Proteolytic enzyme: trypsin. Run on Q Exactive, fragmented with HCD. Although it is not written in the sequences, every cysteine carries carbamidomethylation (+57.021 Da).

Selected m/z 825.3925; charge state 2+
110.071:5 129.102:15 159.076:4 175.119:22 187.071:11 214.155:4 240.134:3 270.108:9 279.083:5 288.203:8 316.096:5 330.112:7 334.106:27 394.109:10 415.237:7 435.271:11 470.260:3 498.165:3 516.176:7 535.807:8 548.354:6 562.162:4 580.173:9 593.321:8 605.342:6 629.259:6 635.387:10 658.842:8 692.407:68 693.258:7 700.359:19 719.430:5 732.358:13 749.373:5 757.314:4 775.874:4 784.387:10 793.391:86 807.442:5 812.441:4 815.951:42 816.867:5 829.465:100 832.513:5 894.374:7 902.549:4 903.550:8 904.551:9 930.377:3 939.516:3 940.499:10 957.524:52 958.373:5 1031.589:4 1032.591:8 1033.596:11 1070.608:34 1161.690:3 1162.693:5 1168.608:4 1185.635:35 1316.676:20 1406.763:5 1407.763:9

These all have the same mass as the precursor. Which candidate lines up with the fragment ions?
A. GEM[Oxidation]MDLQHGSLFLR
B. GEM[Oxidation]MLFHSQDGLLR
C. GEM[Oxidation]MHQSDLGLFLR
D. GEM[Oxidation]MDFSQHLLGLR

Option A. Count of matched b and y ions: 21 for A, 9 for B, 11 for C and 12 for D.

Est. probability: 0.99
Labelled peaks: 110.071 is imm H, 159.076 is a2, 175.119 is y1, 187.071 is b2, 270.108 is b3-CH4SO, 279.083 is internal M[Oxidation]M, 288.203 is y2, 316.096 is b3-H2O, 334.106 is b3, 394.109 is internal M[Oxidation]MD, 415.237 is y7 2+, 435.271 is y3, 470.260 is y8-H2O 2+, 516.176 is b5-CH4SO, 535.807 is y9 2+, 548.354 is y4, 562.162 is b5-H2O, 580.173 is b5, 593.321 is y10 2+, 629.259 is b6-CH4SO, 635.387 is y5, 658.842 is y11 2+, 692.407 is y6, 693.258 is b6, 700.359 is y12-CH4SO 2+, 732.358 is y12 2+, 757.314 is b7-CH4SO, 793.391 is precursor-CH4SO 2+, 812.441 is y7-NH3, 829.465 is y7, 894.374 is b8-CH4SO, 930.377 is a8, 939.516 is y8-H2O, 940.499 is y8-NH3, 957.524 is y8, 958.373 is b8, 1070.608 is y9, 1168.608 is y10-NH3, 1185.635 is y10, 1316.676 is y11